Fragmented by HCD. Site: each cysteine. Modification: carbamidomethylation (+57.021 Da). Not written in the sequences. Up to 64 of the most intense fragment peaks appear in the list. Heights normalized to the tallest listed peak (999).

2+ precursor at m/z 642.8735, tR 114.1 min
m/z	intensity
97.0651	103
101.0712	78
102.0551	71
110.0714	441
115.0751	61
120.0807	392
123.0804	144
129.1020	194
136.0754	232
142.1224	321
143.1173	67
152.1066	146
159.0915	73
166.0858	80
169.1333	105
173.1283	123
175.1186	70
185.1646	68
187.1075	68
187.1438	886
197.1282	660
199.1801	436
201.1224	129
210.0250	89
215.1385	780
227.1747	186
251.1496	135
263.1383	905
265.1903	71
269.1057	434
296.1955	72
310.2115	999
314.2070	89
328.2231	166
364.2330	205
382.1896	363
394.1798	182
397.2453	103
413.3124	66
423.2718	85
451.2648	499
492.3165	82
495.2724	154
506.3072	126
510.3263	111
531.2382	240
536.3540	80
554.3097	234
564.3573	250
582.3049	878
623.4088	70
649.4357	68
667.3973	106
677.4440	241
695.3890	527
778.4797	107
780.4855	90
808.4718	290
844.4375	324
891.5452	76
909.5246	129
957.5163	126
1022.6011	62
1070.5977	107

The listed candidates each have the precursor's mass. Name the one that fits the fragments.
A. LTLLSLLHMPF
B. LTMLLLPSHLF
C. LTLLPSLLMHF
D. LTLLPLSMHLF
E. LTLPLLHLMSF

The answer is A.

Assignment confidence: confident
Peak identities:
m/z 110.0714: immonium H
m/z 120.0807: immonium F
m/z 166.0858: y1+
m/z 173.1283: int. LS-CO
m/z 187.1438: a2+
m/z 197.1282: b2-H2O+
m/z 199.1801: int. LL-CO
m/z 201.1224: int. LS
m/z 215.1385: b2+
m/z 227.1747: int. LL
m/z 251.1496: int. LH
m/z 263.1383: y2+
m/z 269.1057: int. HM
m/z 296.1955: int. LLS-H2O
m/z 310.2115: b3-H2O+
m/z 314.2070: int. LLS
m/z 328.2231: b3+
m/z 364.2330: int. LLH
m/z 382.1896: int. LHM
m/z 394.1798: y3+
m/z 451.2648: int. SLLH
m/z 495.2724: int. LLHM
m/z 510.3263: b5-H2O+
m/z 531.2382: y4+
m/z 623.4088: b6-H2O+
m/z 844.4375: y7+
m/z 957.5163: y8+
m/z 1022.6011: b9+
m/z 1070.5977: y9+